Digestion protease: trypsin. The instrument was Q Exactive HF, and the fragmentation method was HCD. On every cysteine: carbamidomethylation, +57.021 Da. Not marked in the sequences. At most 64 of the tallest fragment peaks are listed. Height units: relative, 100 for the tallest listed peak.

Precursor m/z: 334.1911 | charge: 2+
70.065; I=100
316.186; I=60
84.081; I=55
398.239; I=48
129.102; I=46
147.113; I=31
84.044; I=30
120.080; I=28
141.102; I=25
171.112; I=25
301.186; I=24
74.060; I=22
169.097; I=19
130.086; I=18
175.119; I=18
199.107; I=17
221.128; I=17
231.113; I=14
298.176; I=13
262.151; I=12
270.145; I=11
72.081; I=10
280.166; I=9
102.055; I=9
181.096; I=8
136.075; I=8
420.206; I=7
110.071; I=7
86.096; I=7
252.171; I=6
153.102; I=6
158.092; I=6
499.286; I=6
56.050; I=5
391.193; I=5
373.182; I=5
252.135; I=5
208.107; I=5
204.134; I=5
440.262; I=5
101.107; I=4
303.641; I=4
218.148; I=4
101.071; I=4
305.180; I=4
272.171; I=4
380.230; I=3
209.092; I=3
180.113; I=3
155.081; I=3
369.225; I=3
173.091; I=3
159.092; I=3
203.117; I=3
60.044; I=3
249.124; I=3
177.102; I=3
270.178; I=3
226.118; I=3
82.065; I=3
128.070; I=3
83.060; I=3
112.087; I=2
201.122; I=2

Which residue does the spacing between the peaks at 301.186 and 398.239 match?
Subtraction gives 97.053, which matches the residue mass of proline (P) (97.053).

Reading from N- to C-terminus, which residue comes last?
Residue: lysine (K).

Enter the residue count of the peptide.
Residues: 7.

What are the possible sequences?
APTPPGK
How sure: firm

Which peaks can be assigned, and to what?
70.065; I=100 immonium P
316.186; I=60 ?
84.081; I=55 immonium K-NH3
398.239; I=48 y4
129.102; I=46 y1-H2O
147.113; I=31 y1
84.044; I=30 ?
120.080; I=28 ?
141.102; I=25 a2
171.112; I=25 ?
301.186; I=24 y3
74.060; I=22 immonium T
169.097; I=19 b2
130.086; I=18 y1-NH3
175.119; I=18 ?
199.107; I=17 ?
221.128; I=17 ?
231.113; I=14 ?
298.176; I=13 ?
262.151; I=12 ?
270.145; I=11 b3
72.081; I=10 ?
280.166; I=9 ?
102.055; I=9 ?
181.096; I=8 ?
136.075; I=8 ?
420.206; I=7 ?
110.071; I=7 ?
86.096; I=7 ?
252.171; I=6 ?
153.102; I=6 ?
158.092; I=6 ?
499.286; I=6 y5
56.050; I=5 ?
391.193; I=5 ?
373.182; I=5 ?
252.135; I=5 b3-H2O
208.107; I=5 ?
204.134; I=5 y2
440.262; I=5 ?
101.107; I=4 immonium K
303.641; I=4 ?
218.148; I=4 ?
101.071; I=4 ?
305.180; I=4 ?
272.171; I=4 ?
380.230; I=3 y4-H2O
209.092; I=3 ?
180.113; I=3 ?
155.081; I=3 ?
369.225; I=3 ?
173.091; I=3 ?
159.092; I=3 ?
203.117; I=3 ?
60.044; I=3 ?
249.124; I=3 ?
177.102; I=3 ?
270.178; I=3 ?
226.118; I=3 ?
82.065; I=3 ?
128.070; I=3 ?
83.060; I=3 ?
112.087; I=2 ?
201.122; I=2 ?

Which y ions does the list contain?
y1, y2, y3, y4 and y5.